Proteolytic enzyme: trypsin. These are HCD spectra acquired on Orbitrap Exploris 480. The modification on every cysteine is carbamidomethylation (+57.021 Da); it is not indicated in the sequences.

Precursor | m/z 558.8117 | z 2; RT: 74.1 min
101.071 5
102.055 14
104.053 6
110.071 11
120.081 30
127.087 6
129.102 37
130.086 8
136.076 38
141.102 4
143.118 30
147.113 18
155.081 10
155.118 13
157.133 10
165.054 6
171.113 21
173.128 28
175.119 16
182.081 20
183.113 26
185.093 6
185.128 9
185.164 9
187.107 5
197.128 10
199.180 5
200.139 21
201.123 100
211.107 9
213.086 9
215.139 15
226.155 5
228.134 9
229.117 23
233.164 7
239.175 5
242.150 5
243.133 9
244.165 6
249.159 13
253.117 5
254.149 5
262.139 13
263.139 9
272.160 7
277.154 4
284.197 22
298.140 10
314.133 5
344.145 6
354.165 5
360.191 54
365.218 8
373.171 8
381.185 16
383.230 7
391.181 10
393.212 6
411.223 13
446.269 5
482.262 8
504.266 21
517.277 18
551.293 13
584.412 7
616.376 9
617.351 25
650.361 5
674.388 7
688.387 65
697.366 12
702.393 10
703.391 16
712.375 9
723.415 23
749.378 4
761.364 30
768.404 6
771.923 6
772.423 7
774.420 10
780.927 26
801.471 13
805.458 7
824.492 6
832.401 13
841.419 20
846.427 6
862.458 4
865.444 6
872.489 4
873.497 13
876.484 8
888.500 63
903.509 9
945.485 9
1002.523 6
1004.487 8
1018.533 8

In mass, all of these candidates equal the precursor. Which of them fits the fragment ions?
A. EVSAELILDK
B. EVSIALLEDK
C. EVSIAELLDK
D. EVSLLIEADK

Option: B; peptide: EVSIALLEDK.

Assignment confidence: 0.99
Peak identities: 102.055 = a1 | 129.102 = y1-H2O | 130.086 = y1-NH3 | 147.113 = y1 | 201.123 = a2 | 211.107 = b2-H2O | 229.117 = b2 | 254.149 = int(SIA-H2O) | 262.139 = y2 | 272.160 = int(SIA) | 298.140 = b3-H2O | 373.171 = y3-H2O | 391.181 = y3 | 411.223 = b4-H2O | 482.262 = b5-H2O | 504.266 = y4 | 617.351 = y5 | 688.387 = y6 | 801.471 = y7 | 888.500 = y8